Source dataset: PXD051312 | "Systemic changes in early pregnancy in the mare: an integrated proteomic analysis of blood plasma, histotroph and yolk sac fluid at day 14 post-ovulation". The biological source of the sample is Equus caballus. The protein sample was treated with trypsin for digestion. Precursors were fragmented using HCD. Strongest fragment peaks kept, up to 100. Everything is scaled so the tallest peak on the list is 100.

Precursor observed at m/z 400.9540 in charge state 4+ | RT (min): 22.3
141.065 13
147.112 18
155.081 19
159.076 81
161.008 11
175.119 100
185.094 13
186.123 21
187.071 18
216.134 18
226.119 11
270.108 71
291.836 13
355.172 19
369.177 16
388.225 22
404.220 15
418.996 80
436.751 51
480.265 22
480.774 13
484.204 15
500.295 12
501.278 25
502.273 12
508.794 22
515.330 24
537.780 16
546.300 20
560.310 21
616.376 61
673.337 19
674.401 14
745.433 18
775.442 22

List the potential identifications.
SAPGDVDSPSKQKER (prob. 99%)

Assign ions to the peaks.
141.065 = b2-H2O+, 159.076 = b2+, 175.119 = y1+, 226.119 = int. APG, 270.108 = int. PGD, 369.177 = int. PGDV, 388.225 = y6++, 436.751 = y7++, 480.265 = y8++, 484.204 = int. PGDVD, 537.780 = y9++, 560.310 = y4+, 673.337 = y12++, 775.442 = y6+

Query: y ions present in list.
y1, y4, y6, y7, y8, y9 and y12.